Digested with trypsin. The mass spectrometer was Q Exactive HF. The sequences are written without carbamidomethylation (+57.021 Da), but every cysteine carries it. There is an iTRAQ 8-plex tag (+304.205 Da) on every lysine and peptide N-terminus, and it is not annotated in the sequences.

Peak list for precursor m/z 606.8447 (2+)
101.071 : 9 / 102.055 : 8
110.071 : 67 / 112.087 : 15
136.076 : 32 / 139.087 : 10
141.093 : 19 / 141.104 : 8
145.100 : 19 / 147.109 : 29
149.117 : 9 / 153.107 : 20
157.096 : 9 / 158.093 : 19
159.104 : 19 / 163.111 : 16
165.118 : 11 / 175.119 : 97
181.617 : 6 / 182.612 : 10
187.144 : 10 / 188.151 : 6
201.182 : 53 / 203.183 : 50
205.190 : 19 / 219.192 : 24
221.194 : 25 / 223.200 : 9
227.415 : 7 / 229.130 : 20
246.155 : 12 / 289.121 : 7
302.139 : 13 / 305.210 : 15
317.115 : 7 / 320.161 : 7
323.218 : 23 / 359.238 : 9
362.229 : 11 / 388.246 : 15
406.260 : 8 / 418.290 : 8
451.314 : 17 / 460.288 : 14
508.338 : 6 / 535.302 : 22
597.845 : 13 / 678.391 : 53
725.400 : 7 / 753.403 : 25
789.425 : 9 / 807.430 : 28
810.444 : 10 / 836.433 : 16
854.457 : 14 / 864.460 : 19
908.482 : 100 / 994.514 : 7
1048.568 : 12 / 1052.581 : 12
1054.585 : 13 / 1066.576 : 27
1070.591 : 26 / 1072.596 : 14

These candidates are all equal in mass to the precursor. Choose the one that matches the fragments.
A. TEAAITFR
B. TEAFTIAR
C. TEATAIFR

B, which is TEAFTIAR.

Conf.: confident
Peak assignments: 175.119 is y1; 678.391 is y6; 807.430 is y7; 753.403 is b4; 535.302 is b2; 229.130 is y2-NH3; 158.093 is y1-NH3; 836.433 is b5-H2O; 112.087 is imm. R-NH3; 305.210 is intact tag; 854.457 is b5; 460.288 is y4; 597.845 is precursor-H2O(2+); 246.155 is y2; 789.425 is y7-H2O; 359.238 is y3; 406.260 is b1; 102.055 is imm. E; 320.161 is internal AFT